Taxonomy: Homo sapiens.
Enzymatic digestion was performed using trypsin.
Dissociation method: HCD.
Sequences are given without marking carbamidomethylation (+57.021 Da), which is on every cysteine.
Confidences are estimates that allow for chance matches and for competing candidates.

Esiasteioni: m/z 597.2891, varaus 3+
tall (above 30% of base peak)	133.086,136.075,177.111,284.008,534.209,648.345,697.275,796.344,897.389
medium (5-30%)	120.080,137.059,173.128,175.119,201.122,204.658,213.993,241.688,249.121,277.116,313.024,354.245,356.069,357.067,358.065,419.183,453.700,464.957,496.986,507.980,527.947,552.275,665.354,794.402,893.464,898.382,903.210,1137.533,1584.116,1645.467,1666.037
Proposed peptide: DIHSVLEVTVYDEDR
Confidence in the match: secure
Alternative assignments: n/a
PTMs: none
Chemical formula: C77H120N20O29
Theoretical neutral mass: 1788.8530 Da
Precursor error: -4.2 ppm
Bonds covered: 9 of 14
From protein: Multiple C2 and transmembrane domain-containing protein 1 (MCTP1, Q6DN14)
Location: 683-697
Species: Homo sapiens
Stretches of unproven order: D1-V5, E13-D14
Annotated peaks: 175.119 [y(1)], 419.183 [y(3)], 534.209 [y(4)], 697.275 [y(5)], 796.344 [y(6)], 897.389 [y(7)], 552.275 [b(5)], 665.354 [b(6)], 794.402 [b(7)], 893.464 [b(8)], 201.122 [a(2)], 136.075 [Imm-Y]